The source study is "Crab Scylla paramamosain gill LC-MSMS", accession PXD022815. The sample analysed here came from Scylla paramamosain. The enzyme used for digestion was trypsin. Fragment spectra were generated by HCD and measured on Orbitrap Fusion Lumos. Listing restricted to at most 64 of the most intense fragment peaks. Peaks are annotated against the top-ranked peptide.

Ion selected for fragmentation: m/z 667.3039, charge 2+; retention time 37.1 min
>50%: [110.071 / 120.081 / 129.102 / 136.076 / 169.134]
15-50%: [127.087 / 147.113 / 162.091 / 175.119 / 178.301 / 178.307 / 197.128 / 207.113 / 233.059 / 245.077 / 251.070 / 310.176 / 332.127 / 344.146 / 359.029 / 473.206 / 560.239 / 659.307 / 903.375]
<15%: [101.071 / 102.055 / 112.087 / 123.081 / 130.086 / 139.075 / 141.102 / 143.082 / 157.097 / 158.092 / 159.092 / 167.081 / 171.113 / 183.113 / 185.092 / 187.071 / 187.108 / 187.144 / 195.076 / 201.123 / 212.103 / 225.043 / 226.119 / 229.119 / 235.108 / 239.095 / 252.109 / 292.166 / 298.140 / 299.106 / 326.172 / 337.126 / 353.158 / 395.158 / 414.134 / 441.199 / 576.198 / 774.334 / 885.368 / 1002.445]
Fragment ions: y1 +K at 147.11; y2 +Y at 310.18; y3 +M[Dioxidation] at 473.21; y4 +S at 560.24; y5 +V at 659.31; y6 +D at 774.33; y7 +E at 903.38; y8 +V at 1002.45; b2 +FS at 235.11; y1-H2O at 129.10; y1-NH3 at 130.09; y2-H2O at 292.17; y7-H2O at 885.37; a2 at 207.11; PVE internal at 326.17; VED internal at 344.15; SM[Dioxidation]Y internal at 414.13; PVED internal at 441.20; imm E at 102.06; imm F at 120.08; imm Y at 136.08
Putative IDs:
1. FSPVEDVSM[Dioxidation]YK | 90%
Elemental formula: C59H88N12O21S; Precursor error: +1.9 ppm; Explained intensity: 44%; Neutral mass: 1332.593 Da; Order not shown by the fragments: F1-S2